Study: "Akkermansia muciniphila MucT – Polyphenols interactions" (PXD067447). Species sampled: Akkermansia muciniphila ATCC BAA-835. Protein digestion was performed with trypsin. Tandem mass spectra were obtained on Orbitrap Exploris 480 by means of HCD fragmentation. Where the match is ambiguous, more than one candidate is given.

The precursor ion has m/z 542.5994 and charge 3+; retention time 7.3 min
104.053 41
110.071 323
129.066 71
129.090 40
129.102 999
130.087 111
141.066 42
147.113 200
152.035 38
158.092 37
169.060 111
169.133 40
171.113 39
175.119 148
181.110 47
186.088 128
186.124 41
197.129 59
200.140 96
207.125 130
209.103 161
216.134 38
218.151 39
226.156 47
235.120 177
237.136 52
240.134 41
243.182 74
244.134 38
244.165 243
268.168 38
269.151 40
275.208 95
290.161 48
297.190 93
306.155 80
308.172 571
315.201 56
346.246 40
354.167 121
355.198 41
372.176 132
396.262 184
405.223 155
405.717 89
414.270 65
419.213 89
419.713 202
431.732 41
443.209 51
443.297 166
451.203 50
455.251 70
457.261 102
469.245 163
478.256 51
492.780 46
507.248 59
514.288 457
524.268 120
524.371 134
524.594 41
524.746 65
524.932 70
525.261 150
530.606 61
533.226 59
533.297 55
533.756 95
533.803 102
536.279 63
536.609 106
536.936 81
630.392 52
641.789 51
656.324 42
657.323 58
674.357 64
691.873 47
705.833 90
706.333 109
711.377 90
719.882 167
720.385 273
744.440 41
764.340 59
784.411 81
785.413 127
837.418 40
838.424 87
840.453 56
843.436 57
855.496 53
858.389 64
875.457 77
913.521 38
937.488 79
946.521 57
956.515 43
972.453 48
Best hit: SKKFYAHDENSTAK
Probability correct: 90%
Other candidates: none in contention
Modifications: none
Molecular formula: C71H108N20O24
Precursor mass error: -5.0 ppm
Share of listed intensity explained: 21%
Organism: Akkermansia muciniphila
Fragment ions: {"imm(H)": 110.071, "y1-H2O": 129.102, "y1-NH3": 130.087, "y1": 147.113, "y2-H2O": 200.140, "b2": 216.134, "y2": 218.151, "b7^2": 431.732, "y8^2": 451.203, "y11^2": 641.789, "y12^2": 705.833, "y12^2 iso1": 706.333, "y7": 764.340}